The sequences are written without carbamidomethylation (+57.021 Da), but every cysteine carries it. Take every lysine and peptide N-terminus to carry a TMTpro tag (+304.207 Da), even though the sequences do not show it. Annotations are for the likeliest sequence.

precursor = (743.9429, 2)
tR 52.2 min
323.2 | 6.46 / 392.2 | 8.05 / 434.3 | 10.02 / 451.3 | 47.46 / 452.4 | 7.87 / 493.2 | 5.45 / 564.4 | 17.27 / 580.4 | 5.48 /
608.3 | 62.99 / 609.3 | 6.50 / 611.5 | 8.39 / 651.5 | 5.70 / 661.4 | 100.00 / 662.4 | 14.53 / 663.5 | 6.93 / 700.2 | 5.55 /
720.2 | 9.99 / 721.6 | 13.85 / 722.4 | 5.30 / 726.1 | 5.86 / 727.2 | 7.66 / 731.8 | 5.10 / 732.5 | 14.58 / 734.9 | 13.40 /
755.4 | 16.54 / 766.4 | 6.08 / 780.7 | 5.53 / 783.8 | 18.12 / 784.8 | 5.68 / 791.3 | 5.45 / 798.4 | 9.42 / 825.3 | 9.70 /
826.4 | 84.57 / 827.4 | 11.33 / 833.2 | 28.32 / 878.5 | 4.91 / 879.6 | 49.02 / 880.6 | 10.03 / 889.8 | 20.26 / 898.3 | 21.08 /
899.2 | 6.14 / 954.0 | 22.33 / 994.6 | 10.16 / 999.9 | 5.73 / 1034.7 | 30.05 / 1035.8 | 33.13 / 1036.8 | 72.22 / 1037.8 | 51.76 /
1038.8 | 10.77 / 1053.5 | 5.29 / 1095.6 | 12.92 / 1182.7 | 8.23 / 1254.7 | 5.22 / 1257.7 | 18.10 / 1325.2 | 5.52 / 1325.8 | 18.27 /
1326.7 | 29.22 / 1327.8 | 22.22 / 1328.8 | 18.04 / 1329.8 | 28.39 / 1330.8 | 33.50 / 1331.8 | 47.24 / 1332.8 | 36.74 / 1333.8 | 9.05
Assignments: 392.2 -> b1 | 434.3 -> y1-NH3 | 451.3 -> y1 | 452.4 -> y1+i | 493.2 -> b2 | 564.4 -> y2 | 580.4 -> a3 | 608.3 -> b3 | 609.3 -> b3+i | 661.4 -> y3 | 662.4 -> y3+i | 732.5 -> y4 | 734.9 -> parent-H2O^2 | 755.4 -> b4 | 826.4 -> b5 | 827.4 -> b5+i | 879.6 -> y5 | 880.6 -> y5+i | 994.6 -> y6 | 1036.8 -> b7 | 1037.8 -> b7+i | 1095.6 -> y7
Candidate: STDFAPIK
Conf.: 99%
Modifications: only the fixed ones
Formula: C56[13C]14H113N11[15N]4O19
Intensity explained: 51%
Source protein: Microtubule-associated protein 1B (MAP1B, P46821)
Taxon: Homo sapiens
Measured neutral mass: 1485.871 Da
Order taken from the database: none

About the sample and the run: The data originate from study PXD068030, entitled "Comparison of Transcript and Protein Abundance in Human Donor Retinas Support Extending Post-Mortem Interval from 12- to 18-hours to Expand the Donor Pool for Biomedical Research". The biological source of the sample is Homo sapiens. Sample details: material: retina (macular punch inferior to fovea); mixed in multiplex: post-mortem interval 12 h and 18 h, 7 donors; fraction: high pH fraction 27% acetonitrile. Protease for the digest: trypsin. Instrument and fragmentation method: Orbitrap Eclipse, CID. Fragment masses are of low resolution, good to about 0.5 m/z.